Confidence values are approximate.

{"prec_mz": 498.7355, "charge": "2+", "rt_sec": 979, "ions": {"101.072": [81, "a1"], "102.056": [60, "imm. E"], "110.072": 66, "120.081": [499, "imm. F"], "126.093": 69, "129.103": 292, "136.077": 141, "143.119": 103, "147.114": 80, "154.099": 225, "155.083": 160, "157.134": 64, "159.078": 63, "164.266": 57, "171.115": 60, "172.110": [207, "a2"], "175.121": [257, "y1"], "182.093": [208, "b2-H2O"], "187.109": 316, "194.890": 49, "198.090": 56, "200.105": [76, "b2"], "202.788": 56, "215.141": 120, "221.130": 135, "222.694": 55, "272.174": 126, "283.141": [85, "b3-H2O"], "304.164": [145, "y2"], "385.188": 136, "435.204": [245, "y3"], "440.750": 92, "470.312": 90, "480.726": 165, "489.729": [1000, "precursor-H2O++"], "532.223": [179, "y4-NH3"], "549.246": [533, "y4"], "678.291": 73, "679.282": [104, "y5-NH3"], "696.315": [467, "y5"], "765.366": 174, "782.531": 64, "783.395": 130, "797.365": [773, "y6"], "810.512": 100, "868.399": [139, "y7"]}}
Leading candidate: QATFNMER - 0.99
Elemental formula: C41H65N13O14S
Mass error: +7.0 ppm
Neutral mass: 995.456 Da
Stretches of unproven order: none

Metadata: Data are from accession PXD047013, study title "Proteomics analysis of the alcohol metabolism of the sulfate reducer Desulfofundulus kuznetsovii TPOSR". Sample species: Desulfofundulus sp. TPOSR. Sample details: strain: TPOSR (DSM 110707); genome: GCF_011393055.1; material: cells; treatment: methanol (20 mM) as electron donor; time: mid-exponential phase. Peptides were generated by digestion with trypsin. The fragmentation method was HCD, and the measurements were made on Orbitrap Exploris 480.